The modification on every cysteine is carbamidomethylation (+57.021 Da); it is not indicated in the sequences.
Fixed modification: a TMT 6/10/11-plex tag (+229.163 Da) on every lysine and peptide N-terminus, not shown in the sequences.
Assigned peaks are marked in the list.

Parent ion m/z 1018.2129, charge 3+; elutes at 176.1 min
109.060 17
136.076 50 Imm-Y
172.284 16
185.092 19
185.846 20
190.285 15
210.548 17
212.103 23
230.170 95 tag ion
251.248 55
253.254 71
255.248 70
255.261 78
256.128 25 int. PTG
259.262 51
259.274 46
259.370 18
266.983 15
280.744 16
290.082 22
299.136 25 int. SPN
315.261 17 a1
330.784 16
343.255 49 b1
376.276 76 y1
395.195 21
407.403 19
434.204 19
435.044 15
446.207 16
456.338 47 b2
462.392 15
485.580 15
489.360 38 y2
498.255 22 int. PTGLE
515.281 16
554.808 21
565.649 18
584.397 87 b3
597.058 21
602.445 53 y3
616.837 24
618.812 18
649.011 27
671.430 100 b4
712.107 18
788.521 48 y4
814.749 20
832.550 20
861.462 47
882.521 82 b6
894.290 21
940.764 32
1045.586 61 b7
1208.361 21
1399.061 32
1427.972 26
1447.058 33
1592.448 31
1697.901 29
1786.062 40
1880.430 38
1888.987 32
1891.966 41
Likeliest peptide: LIQSPNYPSNYPTGLECTWLIK
Conf.: probable
Calculated monoisotopic mass: 3051.6145 Da
Share of listed intensity explained: 40%
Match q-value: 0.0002
Measured neutral mass: 3051.617 Da

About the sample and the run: Origin (species): Mytilus galloprovincialis. Sample conditions: material: oocytes; multiplexed conditions: seawater control, DMSO 1.5 M, ethylene glycol 1.5 M, each cryoprotectant with flash freezing or monitored slow freezing; fraction: 7. Proteins were subjected to digestion with trypsin. The instrument in this experiment was LTQ Orbitrap Elite.